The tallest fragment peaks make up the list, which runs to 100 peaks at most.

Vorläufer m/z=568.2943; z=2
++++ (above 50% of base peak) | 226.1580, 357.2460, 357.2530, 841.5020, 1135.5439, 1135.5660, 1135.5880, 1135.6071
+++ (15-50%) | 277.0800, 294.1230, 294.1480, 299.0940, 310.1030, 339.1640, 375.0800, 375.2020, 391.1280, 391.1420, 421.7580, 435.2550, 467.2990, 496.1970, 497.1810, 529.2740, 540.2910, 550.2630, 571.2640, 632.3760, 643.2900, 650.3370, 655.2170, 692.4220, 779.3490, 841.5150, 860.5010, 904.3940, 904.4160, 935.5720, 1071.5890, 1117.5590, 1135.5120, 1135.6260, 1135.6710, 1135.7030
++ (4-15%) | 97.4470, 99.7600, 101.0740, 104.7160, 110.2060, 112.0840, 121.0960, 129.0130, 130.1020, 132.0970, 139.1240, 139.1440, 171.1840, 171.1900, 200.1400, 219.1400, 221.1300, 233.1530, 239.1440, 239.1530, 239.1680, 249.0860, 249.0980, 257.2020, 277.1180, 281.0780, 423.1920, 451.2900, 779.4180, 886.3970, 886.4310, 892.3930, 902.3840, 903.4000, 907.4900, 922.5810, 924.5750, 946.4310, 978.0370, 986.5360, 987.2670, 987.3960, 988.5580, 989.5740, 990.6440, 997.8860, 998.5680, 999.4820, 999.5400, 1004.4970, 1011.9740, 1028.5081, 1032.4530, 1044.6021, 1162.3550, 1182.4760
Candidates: {"M[Oxidation]ENIFQPKL": "probable, 90%"}
Modified residues: oxidation on M1 | Elemental formula: C51H82N12O15S | Calculated monoisotopic mass: 1134.5743 Da | Mass error: -0.3 ppm | Matched intensity: 14% | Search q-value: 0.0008 | Protein: Dynein axonemal intermediate chain 4 (DNAI4, Q5VTH9) | Residues: 412-420 | Neutral mass: 1134.574 Da | Order taken from the database: E2-N3, F5-Q6, P7-K8
Interpreted peaks: [(357.2530, "y3"), (632.3760, "y5"), (988.5580, "y8"), (391.1280, "b3"), (779.3490, "b6"), (1004.4970, "b8"), (467.2990, "y4-H2O"), (1135.5880, "precursor")]

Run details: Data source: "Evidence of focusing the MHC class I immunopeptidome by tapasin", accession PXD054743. Organism(s): Homo sapiens. Sample conditions: strain: LCL 721.220; material: B-lymphoblast cell line; genotype: HLA-B*44:05 with tapasin; extract: MHC class I immunoaffinity purified peptides, acid eluted; fraction: 4. No enzymatic digestion preceded the measurement of these peptides. The instrument in this experiment was TripleTOF 5600.